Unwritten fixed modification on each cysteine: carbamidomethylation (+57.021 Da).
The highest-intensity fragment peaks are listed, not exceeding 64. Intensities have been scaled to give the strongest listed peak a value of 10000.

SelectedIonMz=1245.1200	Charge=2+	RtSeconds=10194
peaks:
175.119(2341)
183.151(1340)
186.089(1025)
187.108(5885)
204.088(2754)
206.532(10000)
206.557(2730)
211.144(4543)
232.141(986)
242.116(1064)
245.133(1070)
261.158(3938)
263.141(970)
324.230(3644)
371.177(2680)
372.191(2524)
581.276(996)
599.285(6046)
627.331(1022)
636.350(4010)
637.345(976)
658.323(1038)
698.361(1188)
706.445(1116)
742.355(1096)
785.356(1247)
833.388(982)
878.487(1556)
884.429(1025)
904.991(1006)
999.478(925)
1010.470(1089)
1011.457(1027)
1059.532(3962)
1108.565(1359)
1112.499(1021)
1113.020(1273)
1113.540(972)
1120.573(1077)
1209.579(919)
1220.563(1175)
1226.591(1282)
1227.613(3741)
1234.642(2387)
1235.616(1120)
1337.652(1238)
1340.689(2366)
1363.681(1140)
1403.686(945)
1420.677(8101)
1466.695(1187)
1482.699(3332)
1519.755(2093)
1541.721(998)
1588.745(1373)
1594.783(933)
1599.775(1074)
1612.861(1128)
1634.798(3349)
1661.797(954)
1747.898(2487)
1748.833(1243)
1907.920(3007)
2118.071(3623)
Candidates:
1. SVGQPLCLDVGENNQGGKPLIMY (prob. 99%)
Calculated mass: 2488.2090 Da
Mass error: +6.6 ppm
Explained intensity: 43%
Protein: Polypeptide N-acetylgalactosaminyltransferase 3 (GALNT3, Q14435)
Location: 511-533
Residues whose order the peaks leave open: S1-V2, G3-Q4, P5-L6, N14-Q15, G16-K18, P19-Y23
Fragment ions:
1420.677 y13
187.108 b2
636.350 y5
1059.532 y19(2+)
324.230 internal PLI
2118.071 y19
1634.798 y15
1907.920 y17
371.177 internal PLC
372.191 b4
1747.898 y16
1234.642 y11
1519.755 y14
878.487 y8
1108.565 b11-H2O
698.361 internal PLCLDV
1466.695 b14-NH3
1363.681 y12
742.355 b7
1120.573 y10
1403.686 y13-NH3

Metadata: Source organism: Homo sapiens. How were the ions fragmented? By HCD.